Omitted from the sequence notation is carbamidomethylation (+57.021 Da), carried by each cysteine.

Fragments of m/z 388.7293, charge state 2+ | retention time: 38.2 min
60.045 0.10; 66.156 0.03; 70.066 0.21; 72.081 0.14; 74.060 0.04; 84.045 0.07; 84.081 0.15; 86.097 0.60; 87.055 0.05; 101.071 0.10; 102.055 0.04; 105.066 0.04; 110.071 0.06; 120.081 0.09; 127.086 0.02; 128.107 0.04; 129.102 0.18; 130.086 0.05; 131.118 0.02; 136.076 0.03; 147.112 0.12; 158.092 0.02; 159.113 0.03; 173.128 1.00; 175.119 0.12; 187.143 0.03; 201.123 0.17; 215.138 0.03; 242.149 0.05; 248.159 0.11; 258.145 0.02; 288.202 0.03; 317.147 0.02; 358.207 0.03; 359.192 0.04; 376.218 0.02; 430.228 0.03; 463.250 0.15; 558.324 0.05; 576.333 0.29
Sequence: SILSQTK
Assignment confidence: confident, 98%
Chemical formula: C33H61N9O12
Mass error: +0.1 ppm
Share of listed intensity explained: 75%
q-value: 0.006
Protein: Tyrosine-protein phosphatase non-receptor type 13 (Ptpn13, Q64512)
Taxon: Mus musculus
Observed mass: 775.444 Da
Assigned peaks:
  60.045 a1
  74.060 immonium T
  84.045 immonium Q-17
  84.081 immonium K-17
  86.097 immonium L/I
  101.071 immonium Q
  129.102 y1-18
  130.086 y1-17
  147.112 y1
  173.128 a2
  201.123 b2
  248.159 y2
  317.147 int(SQT)
  358.207 y3-18
  359.192 y3-17
  376.218 y3
  430.228 int(LSQT)
  463.250 y4
  558.324 y5-18
  576.333 y5

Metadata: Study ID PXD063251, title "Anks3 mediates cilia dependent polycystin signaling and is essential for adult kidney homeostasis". Species: Mus musculus. Conditions of this sample: strain: Pkd1 flox/flox; Pax8rtTA; TetOCre; material: primary kidney cell culture; extract: anti-Anks3 immunoprecipitate, 75 kDa gel band. Digestion protease: trypsin. MS/MS acquired on Q Exactive Plus.